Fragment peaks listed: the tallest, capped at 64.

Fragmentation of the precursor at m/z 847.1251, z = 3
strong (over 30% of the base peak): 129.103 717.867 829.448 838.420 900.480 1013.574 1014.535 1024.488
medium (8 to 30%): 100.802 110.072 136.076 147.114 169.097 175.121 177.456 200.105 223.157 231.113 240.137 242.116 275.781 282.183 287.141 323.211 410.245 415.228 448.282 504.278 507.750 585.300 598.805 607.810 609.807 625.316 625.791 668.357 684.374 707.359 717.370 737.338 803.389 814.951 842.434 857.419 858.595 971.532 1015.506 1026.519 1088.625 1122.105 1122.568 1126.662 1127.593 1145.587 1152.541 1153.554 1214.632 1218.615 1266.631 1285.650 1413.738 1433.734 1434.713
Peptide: ALREDVGTGDLSAQILAPDLTGQAK
Conf.: 0.99
Elemental formula: C108H183N31O39; Calculated mass: 2538.3289 Da; Explained intensity: 34%; Bonds covered: 11 of 24; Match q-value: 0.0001; Precursor neutral mass: 2538.353 Da; Residues the ladder does not order: A1-D5, G7-D10, L11-S12, P18-L20, T21-A24
Matched peaks:
y1-H2O: 129.103
y1: 147.114
LAP internal: 282.183
y8++: 415.228
y5: 504.278
b10++: 507.750
b5: 585.300
b12-H2O++: 598.805
b12++: 607.810
b6: 684.374
b14++: 707.359
y8: 829.448
y9: 900.480
y10: 1013.574
y11: 1126.662
b13: 1285.650

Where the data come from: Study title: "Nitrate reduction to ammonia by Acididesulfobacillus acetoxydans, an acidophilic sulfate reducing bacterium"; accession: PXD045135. The sample was prepared from Acididesulfobacillus acetoxydans. Recorded for this sample: strain: DSM 29876; material: cells; medium: anoxic basal medium with glycerol and yeast extract; time: mid-exponential phase; treatment: nitrate as electron acceptor (20 mM nitrate). The digesting enzyme was trypsin. Mass spectrometer: Orbitrap Exploris 480. Fragmentation method: HCD.